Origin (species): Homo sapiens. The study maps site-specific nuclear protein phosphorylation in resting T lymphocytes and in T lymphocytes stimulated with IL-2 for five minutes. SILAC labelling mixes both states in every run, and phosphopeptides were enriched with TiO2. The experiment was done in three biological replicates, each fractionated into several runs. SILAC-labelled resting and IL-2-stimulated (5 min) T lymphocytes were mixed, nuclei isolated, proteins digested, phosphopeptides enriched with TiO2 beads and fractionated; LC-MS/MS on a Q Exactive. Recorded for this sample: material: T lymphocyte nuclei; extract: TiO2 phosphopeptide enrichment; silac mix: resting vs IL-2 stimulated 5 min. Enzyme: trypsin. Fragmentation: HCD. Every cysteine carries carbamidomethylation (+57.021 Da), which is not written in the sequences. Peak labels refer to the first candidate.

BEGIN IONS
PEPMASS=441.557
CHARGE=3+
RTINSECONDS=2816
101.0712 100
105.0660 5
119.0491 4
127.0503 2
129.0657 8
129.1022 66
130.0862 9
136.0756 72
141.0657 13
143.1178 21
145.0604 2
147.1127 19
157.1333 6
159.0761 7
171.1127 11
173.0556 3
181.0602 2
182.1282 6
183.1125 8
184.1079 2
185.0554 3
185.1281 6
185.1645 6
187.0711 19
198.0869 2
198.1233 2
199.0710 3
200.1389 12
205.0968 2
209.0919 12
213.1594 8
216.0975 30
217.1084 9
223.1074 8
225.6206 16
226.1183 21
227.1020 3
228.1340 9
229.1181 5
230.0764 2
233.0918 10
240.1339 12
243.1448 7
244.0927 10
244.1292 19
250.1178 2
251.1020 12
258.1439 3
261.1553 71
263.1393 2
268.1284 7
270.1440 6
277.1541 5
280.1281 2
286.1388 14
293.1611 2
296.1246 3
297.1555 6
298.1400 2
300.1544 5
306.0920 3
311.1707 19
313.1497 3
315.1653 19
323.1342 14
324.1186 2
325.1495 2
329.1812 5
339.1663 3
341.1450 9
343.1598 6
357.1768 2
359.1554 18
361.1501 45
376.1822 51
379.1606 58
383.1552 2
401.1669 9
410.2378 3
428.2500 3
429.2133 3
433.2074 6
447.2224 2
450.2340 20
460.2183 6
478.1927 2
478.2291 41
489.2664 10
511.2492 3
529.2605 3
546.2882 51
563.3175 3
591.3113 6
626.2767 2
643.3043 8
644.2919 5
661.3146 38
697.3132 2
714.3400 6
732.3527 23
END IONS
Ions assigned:
| m/z | ion |
|---|---|
| 101.0712 | Q immonium |
| 129.1022 | y1-H2O |
| 130.0862 | y1-NH3 |
| 136.0756 | Y immonium |
| 143.1178 | internal-GL-CO |
| 145.0604 | internal-N[Deamidated]G-CO |
| 147.1127 | y1 |
| 157.1333 | internal-LA-CO |
| 159.0761 | internal-AN[Deamidated]-CO |
| 171.1127 | internal-GL |
| 173.0556 | internal-N[Deamidated]G |
| 185.1281 | internal-LA |
| 185.1645 | internal-VL-CO |
| 187.0711 | internal-AN[Deamidated] |
| 198.0869 | internal-SQ-H2O |
| 200.1389 | internal-QV-CO |
| 213.1594 | internal-VL |
| 216.0975 | internal-SQ |
| 223.1074 | a2 |
| 228.1340 | internal-QV |
| 229.1181 | internal-LD |
| 230.0764 | internal-DN |
| 233.0918 | b2-H2O |
| 243.1448 | y2-H2O |
| 244.0927 | internal-AN[Deamidated]G |
| 244.1292 | y2-NH3 |
| 251.1020 | b2 |
| 261.1553 | y2 |
| 286.1388 | internal-N[Deamidated]GL |
| 297.1555 | internal-SQV-H2O |
| 300.1544 | internal-LAN[Deamidated] |
| 315.1653 | internal-SQV |
| 343.1598 | internal-LDN |
| 357.1768 | internal-LAN[Deamidated]G |
| 359.1554 | y3-NH3 |
| 361.1501 | b3-H2O |
| 376.1822 | y3 |
| 379.1606 | b3 |
| 401.1669 | internal-N[Deamidated]GLD |
| 428.2500 | internal-SQVL |
| 450.2340 | a4 |
| 460.2183 | b4-H2O |
| 478.2291 | b4 |
| 489.2664 | y4 |
| 529.2605 | y5-NH3 |
| 546.2882 | y5 |
| 563.3175 | a5 |
| 591.3113 | b5 |
| 643.3043 | y6-H2O |
| 644.2919 | y6-NH3 |
| 661.3146 | y6 |
| 714.3400 | y7-H2O |
| 732.3527 | y7 |
Call: YSQVLAN[Deamidated]GLDNK
Est. probability: 99%
Modifications: deamidation on N7
Molecular formula: C57H91N15O21
Monoisotopic mass: 1321.6514 Da
Intensity explained: 80%
Precursor neutral mass: 1321.649 Da
Residues the ladder does not order: Y1-S2